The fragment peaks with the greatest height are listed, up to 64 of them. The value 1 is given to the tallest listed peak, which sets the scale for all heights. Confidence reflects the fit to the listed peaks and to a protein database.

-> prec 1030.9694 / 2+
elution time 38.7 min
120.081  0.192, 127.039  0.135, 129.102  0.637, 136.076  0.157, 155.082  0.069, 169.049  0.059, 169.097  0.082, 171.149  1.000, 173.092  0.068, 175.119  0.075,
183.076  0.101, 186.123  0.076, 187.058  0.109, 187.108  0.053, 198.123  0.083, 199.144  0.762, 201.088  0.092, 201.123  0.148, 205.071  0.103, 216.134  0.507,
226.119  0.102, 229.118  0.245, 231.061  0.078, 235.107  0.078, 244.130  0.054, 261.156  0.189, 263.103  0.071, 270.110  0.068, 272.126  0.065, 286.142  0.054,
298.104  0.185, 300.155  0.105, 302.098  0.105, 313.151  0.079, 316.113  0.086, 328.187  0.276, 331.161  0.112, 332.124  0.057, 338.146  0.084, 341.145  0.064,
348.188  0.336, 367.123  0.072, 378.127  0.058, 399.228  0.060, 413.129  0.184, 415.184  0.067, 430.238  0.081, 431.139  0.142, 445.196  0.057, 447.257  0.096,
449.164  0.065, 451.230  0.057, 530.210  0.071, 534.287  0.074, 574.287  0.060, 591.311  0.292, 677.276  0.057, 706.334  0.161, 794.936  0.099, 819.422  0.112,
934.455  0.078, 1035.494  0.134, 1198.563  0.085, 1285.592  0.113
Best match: VVEADDFSYTDLDGSVSKN
Estimated confidence: 0.99
PTMs: none | Monoisotopic mass: 2059.9222 Da | Precursor error: +1.0 ppm | Bond coverage: 14 of 18 | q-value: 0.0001 | Protein: Phosphoglucomutase (AA0117_g12174, A0A177DAP4) | Measured neutral mass: 2059.924 Da | Cleavage: one end was not made by the enzyme
Fragment assignments: immonium F 120.081 | immonium Y 136.076 | SV-H2O internal 169.097 | a2 171.149 | EA-CO internal 173.092 | EA-H2O internal 183.076 | SV internal 187.108 | SK-H2O internal 198.123 | b2 199.144 | EA internal 201.088 | VE-CO internal 201.123 | SK internal 216.134 | VE internal 229.118 | DD internal 231.061 | FS internal 235.107 | y2-NH3 244.130 | y2 261.156 | DF internal 263.103 | LDG internal 286.142 | EAD-H2O internal 298.104 | VEA internal 300.155 | ADD internal 302.098 | EAD internal 316.113 | b3 328.187 | y3-NH3 331.161 | y3 348.188 | DDF internal 378.127 | b4 399.228 | VEAD internal 415.184 | EADD internal 431.139 | TDLD internal 445.196 | y4 447.257 | ADDF internal 449.164 | y5 534.287 | y6-NH3 574.287 | y6 591.311 | y7 706.334 | y8 819.422 | y9 934.455 | y10 1035.494 | y11 1198.563 | y12 1285.592

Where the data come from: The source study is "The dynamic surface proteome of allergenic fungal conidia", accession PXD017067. Sample conditions: organism: Alternaria alternata; material: resting conidia. Proteolysis was carried out with trypsin. Instrument for these spectra: Q Exactive.